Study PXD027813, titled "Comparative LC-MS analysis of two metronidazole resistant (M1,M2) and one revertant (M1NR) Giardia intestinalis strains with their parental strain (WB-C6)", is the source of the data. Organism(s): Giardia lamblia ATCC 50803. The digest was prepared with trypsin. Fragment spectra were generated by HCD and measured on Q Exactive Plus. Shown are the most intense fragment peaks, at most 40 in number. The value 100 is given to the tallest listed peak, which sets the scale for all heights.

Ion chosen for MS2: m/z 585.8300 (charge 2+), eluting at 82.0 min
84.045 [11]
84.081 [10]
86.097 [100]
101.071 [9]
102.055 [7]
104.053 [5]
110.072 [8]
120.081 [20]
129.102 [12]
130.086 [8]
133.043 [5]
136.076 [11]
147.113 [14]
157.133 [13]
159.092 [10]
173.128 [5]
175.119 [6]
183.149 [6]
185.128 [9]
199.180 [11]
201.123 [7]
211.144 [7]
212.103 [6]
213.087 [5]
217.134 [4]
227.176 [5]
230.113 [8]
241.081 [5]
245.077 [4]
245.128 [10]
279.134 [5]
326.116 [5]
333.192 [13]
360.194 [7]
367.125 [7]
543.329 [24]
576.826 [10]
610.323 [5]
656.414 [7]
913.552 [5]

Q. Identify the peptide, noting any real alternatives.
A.
1. QEGSLLPLWK (confidence 99%)

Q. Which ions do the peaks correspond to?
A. [(84.045, "imm E-H2O"), (84.081, "imm K-NH3"), (86.097, "imm L/I"), (101.071, "a1"), (102.055, "imm E"), (129.102, "y1-H2O"), (130.086, "y1-NH3"), (147.113, "y1"), (159.092, "imm W"), (173.128, "internal SL-CO"), (183.149, "internal LP-CO"), (199.180, "internal LL-CO"), (201.123, "internal SL"), (211.144, "internal LP"), (227.176, "internal LL"), (230.113, "a2"), (241.081, "b2-NH3"), (333.192, "y2"), (543.329, "y4"), (576.826, "parent-H2O++"), (610.323, "b6-H2O"), (656.414, "y5"), (913.552, "y8")]

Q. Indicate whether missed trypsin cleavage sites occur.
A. No missed sites.